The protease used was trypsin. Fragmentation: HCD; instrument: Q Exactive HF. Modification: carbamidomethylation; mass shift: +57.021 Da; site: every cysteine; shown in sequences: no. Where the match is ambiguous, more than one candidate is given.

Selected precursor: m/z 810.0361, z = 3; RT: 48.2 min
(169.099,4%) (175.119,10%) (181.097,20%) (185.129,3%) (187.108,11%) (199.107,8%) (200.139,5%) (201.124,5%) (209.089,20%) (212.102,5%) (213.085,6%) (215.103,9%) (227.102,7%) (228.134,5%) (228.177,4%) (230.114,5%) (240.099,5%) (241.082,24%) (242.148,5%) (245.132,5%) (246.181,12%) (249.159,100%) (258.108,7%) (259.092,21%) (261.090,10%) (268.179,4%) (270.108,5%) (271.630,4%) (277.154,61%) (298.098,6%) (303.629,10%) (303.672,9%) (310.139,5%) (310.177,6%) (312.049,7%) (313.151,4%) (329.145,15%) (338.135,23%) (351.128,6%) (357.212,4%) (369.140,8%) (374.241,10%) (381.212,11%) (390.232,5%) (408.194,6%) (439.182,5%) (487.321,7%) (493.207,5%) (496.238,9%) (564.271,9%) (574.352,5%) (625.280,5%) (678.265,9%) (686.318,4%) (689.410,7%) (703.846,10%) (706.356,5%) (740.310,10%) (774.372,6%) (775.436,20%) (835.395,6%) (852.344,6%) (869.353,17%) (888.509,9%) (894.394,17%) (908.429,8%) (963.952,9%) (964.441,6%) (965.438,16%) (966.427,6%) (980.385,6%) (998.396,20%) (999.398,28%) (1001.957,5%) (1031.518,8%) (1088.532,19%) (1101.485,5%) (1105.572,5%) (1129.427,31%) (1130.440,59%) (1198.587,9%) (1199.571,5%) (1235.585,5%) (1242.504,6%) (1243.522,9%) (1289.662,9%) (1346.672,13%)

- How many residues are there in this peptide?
  The peptide is 22 residues long.

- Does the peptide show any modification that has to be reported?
  No, none to report.

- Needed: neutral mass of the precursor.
  2427.086 Da, the result of (m/z minus 1.00728) times 3.

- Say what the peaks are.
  {"246.181": "y(2) +VK", "374.241": "y(3) +Q", "487.321": "y(4) +L", "574.352": "y(5) +S", "775.436": "y(7) +SN", "888.509": "y(8) +L", "1105.572": "y(10) +GC", "1289.662": "y(12) +PS", "1346.672": "y(13) +G", "908.429": "y(17)^2+", "1101.485": "y(20)^2+ +EEQ", "227.102": "b(2) +EP", "357.212": "y(3)-NH3", "1031.518": "y(9)-NH3", "1088.532": "y(10)-NH3", "963.952": "y(18)-NH3^2+", "209.089": "b(2)-H2O", "338.135": "b(3)-H2O", "199.107": "a(2)"}

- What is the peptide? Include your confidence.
  EPEEQTACHGPSGCLSNSLQVK
Estimated probability: 99%

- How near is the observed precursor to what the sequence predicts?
  m/z calculated: 810.0338. Resulting error: +2.9 ppm.